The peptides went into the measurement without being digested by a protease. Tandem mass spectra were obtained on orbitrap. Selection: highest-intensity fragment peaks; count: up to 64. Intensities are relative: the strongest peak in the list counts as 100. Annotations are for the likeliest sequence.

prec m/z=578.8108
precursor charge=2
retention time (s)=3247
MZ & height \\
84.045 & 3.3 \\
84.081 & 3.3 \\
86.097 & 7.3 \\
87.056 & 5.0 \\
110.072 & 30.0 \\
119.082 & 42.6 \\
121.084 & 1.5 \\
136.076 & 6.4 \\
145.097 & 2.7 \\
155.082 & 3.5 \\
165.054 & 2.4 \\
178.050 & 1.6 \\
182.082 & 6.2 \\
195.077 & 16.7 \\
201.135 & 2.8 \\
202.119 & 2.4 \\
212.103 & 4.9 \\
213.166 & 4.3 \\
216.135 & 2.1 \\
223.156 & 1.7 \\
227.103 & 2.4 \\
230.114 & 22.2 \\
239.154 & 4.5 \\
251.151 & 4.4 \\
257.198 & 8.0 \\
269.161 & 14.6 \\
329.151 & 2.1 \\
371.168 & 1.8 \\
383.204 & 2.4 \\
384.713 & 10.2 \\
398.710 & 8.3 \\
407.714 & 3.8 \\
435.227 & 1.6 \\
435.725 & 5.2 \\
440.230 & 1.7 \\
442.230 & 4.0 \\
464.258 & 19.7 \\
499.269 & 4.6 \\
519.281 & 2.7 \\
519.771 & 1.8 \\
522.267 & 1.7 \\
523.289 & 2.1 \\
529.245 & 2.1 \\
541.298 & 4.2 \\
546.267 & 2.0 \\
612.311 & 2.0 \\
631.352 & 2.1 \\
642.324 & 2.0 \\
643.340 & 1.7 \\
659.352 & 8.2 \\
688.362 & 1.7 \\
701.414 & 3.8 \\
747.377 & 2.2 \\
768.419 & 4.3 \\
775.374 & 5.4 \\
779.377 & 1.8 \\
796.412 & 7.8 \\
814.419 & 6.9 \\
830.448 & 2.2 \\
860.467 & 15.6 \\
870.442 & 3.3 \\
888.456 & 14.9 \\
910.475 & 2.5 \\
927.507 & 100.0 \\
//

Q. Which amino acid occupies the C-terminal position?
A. Leucine or isoleucine [L/I].

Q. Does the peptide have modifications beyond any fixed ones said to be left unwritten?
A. Nope.

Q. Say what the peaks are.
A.
imm. E-H2O	84.045
imm. L/I	86.097
imm. H	110.072
imm. Y	136.076
a2	202.119
b2-H2O	212.103
internal-PE	227.103
b2	230.114
y2-H2O	251.151
y2	269.161
internal-PER	383.204
b7-H2O²⁺	435.725
y7²⁺	464.258
y8-H2O²⁺	519.281
y8-NH3²⁺	519.771
internal-PERY	546.267
b5	612.311
internal-PERYI	659.352
y5	701.414
a6	747.377
b6	775.374
internal-PERYIH	796.412
y6	830.448
a7	860.467
b7-H2O	870.442
b7	888.456
y7-NH3	910.475
y7	927.507

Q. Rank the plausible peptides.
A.
1. TQPERYIHL: 0.99

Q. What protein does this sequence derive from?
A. WD40 repeat-containing protein SMU1 (SMU1, Q2TAY7), residues 109 to 117.

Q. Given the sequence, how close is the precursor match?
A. The theoretical m/z is 578.8091, which gives an error of +2.9 ppm.